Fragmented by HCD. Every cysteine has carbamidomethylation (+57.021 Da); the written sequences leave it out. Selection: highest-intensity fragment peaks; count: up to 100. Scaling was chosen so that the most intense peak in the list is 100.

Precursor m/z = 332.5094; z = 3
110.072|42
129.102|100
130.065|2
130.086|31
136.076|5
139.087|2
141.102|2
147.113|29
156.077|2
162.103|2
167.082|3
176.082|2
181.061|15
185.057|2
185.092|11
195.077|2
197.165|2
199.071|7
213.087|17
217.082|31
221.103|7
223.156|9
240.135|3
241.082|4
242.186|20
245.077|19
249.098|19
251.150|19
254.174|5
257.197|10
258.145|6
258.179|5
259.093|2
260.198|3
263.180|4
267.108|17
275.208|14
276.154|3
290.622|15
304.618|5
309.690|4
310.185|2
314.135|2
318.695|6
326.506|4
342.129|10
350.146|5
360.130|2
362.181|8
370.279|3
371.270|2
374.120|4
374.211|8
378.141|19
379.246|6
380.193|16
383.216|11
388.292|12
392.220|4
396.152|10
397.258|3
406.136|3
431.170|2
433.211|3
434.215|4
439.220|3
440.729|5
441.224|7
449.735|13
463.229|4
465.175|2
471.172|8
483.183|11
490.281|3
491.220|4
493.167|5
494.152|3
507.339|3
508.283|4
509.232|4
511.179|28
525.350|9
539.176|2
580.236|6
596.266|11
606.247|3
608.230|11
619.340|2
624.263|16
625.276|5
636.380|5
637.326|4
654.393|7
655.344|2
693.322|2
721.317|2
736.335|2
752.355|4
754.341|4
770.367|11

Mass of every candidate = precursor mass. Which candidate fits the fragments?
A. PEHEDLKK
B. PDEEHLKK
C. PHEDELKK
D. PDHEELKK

B, that is, PDEEHLKK.

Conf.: 99%
Peak assignments: y1-H2O 129.102; immonium H 110.072; y1-NH3 130.086; y1 147.113; internal-DEEH 511.179; internal-EEH-H2O 378.141; b2 213.087; internal-EHL 380.193; y2 275.208; y7^2+ 449.735; y3 388.292; b5 608.230; y6-H2O^2+ 383.216; a2 185.092; b3 342.129; y2-H2O 257.197; internal-EEH 396.152; y4 525.350; b4 471.172; internal-EHL-H2O 362.181; y5 654.393; y7-NH3^2+ 441.224; y5-H2O^2+ 318.695; a5 580.236; internal-HLK 379.246; b5^2+ 304.618; y7-H2O^2+ 440.729; y5-H2O 636.380; y2-NH3 258.179; precursor-H2O^3+ 326.506; internal-DEE 374.120; y6^2+ 392.220; y4^2+ 263.180; internal-EEHL 509.232; y4-H2O 507.339; y3-H2O 370.279; b6 721.317; a6 693.322; a3 314.135; b2-H2O 195.077